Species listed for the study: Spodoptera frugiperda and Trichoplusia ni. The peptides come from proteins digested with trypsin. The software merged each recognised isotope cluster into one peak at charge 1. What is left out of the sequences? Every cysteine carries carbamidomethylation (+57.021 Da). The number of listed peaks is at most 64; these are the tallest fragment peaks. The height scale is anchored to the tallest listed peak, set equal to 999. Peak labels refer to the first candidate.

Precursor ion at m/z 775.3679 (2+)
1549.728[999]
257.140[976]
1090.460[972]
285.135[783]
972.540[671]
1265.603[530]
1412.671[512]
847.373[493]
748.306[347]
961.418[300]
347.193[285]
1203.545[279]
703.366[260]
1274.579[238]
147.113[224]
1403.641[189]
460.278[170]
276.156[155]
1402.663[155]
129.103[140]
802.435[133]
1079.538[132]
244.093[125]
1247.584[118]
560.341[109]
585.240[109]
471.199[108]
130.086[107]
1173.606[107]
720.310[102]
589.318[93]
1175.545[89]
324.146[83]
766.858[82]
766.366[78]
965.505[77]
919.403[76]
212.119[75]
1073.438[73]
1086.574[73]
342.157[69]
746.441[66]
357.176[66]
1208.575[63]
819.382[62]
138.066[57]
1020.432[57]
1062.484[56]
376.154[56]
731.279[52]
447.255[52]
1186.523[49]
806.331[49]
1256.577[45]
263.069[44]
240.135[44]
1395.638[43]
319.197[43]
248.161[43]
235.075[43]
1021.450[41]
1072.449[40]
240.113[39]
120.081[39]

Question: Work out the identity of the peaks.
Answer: 120.08 = Imm-F; 129.10 = y1-H2O; 130.09 = y1-NH3; 147.11 = y1; 244.09 = int(EN); 257.14 = a2; 276.16 = y2; 285.14 = b2; 324.15 = b3-H2O; 342.16 = b3; 347.19 = y3; 357.18 = int(NEL); 460.28 = y4; 471.20 = b4; 585.24 = b5; 589.32 = y5; 703.37 = y6; 720.31 = a6; 731.28 = b6-NH3; 748.31 = b6; 766.37 = parent-H2O²⁺; 766.86 = parent-NH3²⁺; 802.44 = y7; 819.38 = a7; 847.37 = b7; 961.42 = b8; 965.51 = y8; 1072.45 = b9-H2O; 1073.44 = b9-NH3; 1079.54 = y9; 1090.46 = b9; 1175.55 = a10; 1186.52 = b10-NH3; 1203.55 = b10; 1208.58 = y10; 1247.58 = y11-H2O; 1256.58 = b11-H2O; 1265.60 = y11; 1274.58 = b11; 1395.64 = y12-NH3; 1412.67 = y12; 1549.73 = parent

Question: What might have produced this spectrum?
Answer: HFGENYVNELAEK (prob. 99%)

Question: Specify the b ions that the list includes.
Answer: b2, b3, b4, b5, b6, b7, b8, b9, b10 and b11.

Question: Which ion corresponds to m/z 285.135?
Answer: The ion b2 accounts for m/z 285.135: the first 2 residues (HF), charge 1+.

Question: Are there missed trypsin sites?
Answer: Missed sites: 0.

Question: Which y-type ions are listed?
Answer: y1, y2, y3, y4, y5, y6, y7, y8, y9, y10, y11 and y12.